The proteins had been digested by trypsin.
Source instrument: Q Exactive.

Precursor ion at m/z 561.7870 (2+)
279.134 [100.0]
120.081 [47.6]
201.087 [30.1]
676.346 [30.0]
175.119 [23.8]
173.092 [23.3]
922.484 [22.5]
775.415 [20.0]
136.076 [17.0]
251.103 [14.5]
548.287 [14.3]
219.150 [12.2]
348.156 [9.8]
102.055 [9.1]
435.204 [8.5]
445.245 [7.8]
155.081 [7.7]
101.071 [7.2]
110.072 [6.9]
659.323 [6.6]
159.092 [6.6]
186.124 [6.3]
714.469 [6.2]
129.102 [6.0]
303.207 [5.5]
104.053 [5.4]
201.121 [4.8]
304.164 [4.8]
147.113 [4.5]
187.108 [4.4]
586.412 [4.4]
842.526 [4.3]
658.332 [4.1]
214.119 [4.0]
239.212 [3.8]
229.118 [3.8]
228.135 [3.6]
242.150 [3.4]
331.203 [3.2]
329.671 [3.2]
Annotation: 175.119 is y1, 304.164 is y2, 435.204 is y3, 548.287 is y4, 676.346 is y5, 775.415 is y6, 922.484 is y7, 201.087 is b2, 348.156 is b3, 658.332 is y5-18, 659.323 is y5-17, 329.671 is y5-18^2, 173.092 is a2, 228.135 is int VQ, 242.150 is int QL, 101.071 is imm(Q), 102.055 is imm(E), 104.053 is imm(M), 120.081 is imm(F)
Top hit: AEFVQLMER
Match probability: 99%
Molecular formula: C49H79N13O15S; Bond coverage: 7 of 8